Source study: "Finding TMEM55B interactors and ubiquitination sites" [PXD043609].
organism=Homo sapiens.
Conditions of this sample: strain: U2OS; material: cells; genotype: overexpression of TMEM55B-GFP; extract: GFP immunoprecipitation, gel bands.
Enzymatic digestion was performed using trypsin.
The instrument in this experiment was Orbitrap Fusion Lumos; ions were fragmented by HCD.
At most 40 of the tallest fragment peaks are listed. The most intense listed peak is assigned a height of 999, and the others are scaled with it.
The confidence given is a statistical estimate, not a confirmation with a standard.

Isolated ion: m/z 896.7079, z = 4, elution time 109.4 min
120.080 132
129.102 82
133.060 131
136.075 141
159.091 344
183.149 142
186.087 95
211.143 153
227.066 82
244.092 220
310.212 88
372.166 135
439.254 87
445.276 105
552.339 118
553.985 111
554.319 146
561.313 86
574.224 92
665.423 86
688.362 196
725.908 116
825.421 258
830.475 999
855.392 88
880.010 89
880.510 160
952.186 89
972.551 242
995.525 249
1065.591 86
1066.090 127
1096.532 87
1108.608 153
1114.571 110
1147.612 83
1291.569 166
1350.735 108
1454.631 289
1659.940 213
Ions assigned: 445.276 y4, 688.362 y7, 825.421 y8, 995.525 y10, 1108.608 y11, 1350.735 y13, 1659.940 y16, 830.475 y16++, 553.985 y16+++, 880.010 y17++, 972.551 y19++, 1065.591 y20++, 244.092 b2, 1291.569 b12, 1454.631 b13, 129.102 y1-H2O, 227.066 b2-NH3, 183.149 internal PL-CO, 186.087 internal GQ, 211.143 internal PL, 310.212 internal VPL, 372.166 internal WGQ, 439.254 internal PLVE, 552.339 internal PLVEL, 561.313 internal PLHAAA, 665.423 internal PLVELL, 136.075 imm. Y, 159.091 imm. W, 554.319 y16+++ isotope, 880.510 y17++ isotope, 1066.090 y20++ isotope
Proposed peptide: DQDGWEPLHAAAYWGQVPLVELLVAHGADLNAK (confidence 0.90)
PTMs: none
Elemental formula: C164H243N43O48
Theoretical neutral mass: 3582.7896 Da
Precursor error: +3.6 ppm
Explained intensity: 86%
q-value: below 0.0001
Protein: Protein phosphatase 1 regulatory subunit 16A (PPP1R16A, Q96I34)
Protein positions: 262-294
Organism: Homo sapiens
Neutral mass: 3582.802 Da